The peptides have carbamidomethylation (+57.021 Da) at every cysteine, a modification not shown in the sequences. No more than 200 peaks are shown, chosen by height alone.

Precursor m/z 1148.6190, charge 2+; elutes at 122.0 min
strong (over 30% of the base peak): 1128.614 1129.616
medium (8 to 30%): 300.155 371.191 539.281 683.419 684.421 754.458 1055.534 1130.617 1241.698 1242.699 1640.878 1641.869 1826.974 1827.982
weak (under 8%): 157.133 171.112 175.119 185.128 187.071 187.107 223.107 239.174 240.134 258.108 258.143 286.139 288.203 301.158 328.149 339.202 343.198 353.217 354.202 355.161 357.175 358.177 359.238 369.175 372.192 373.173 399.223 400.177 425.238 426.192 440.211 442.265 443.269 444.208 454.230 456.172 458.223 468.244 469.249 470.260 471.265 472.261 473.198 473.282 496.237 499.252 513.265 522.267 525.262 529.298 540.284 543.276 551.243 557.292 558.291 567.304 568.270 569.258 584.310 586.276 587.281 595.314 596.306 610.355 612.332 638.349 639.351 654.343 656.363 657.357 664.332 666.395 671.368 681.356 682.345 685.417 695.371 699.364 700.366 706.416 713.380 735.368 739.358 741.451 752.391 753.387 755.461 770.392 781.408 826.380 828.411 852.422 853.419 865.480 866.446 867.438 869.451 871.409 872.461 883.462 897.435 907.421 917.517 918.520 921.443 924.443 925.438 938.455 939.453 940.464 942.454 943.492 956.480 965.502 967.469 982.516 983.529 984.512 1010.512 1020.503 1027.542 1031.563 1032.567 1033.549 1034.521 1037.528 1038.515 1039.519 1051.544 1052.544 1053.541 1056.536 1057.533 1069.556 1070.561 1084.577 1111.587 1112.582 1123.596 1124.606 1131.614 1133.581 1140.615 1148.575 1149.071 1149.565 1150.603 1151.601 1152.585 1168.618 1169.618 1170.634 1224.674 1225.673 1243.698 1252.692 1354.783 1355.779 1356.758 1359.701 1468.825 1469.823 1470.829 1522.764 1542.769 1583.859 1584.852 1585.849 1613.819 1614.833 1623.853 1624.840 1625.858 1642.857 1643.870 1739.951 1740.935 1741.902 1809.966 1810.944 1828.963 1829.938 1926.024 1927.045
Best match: ALDAVSVGDNLLPNYAPLNALR
Certainty: very strong
PTMs: none
Error: +0.5 ppm
Cleavages seen: 19 of 21
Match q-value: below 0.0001
Annotation:
  175.119 y1
  288.203 y2
  359.238 y3
  473.282 y4
  683.419 y6
  754.458 y7
  917.517 y8
  1031.563 y9
  1128.614 y10
  1241.698 y11
  1354.783 y12
  1468.825 y13
  1583.859 y14
  1640.878 y15
  1739.951 y16
  1826.974 y17
  185.128 b2
  300.155 b3
  371.191 b4
  470.260 b5
  557.292 b6
  656.363 b7
  713.380 b8
  828.411 b9
  942.454 b10
  1055.534 b11
  1168.618 b12
  1542.769 b15
  1613.819 b16
  666.395 y6-NH3
  1111.587 y10-NH3
  1224.674 y11-NH3
  1623.853 y15-NH3
  539.281 b6-H2O
  638.349 b7-H2O
  695.371 b8-H2O
  924.443 b10-H2O
  1037.528 b11-H2O
  1038.515 b11-NH3
  1150.603 b12-H2O
  1151.601 b12-NH3
  157.133 a2
  343.198 a4
  442.265 a5
  529.298 a6
  1027.542 a11
  171.112 internal AV
  187.071 internal DA
  187.107 internal VS
  240.134 internal AVS-H2O
  258.143 internal AVS
  286.139 internal DAV
  373.173 internal DAVS
  399.223 internal LDAV
  301.158 b3 13C
  372.192 b4 13C
  443.269 a5 13C
  471.265 b5 13C
  540.284 b6-H2O 13C
  558.291 b6 13C
  639.351 b7-H2O 13C
  684.421 y6 13C
  755.461 y7 13C
  918.520 y8 13C
  1032.567 y9 13C
  1039.519 b11-NH3 13C
  1056.536 b11 13C
  1057.533 b11 13C2
  1112.582 y10-NH3 13C
  1129.616 y10 13C
  1130.617 y10 13C2
  1131.614 y10 13C3
  1169.618 b12 13C
  1225.673 y11-NH3 13C
  1242.699 y11 13C
  1243.698 y11 13C2
  1355.779 y12 13C
  1469.823 y13 13C
  1470.829 y13 13C2
  1584.852 y14 13C
  1585.849 y14 13C2
  1614.833 b16 13C
  1641.869 y15 13C
  1827.982 y17 13C

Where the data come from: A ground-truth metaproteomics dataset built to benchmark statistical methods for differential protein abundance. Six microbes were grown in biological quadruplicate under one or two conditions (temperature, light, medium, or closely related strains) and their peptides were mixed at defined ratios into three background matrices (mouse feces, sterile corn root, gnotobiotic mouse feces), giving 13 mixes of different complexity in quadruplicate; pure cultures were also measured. enzyme=trypsin. Instrument and fragmentation method: Orbitrap Exploris 480, HCD.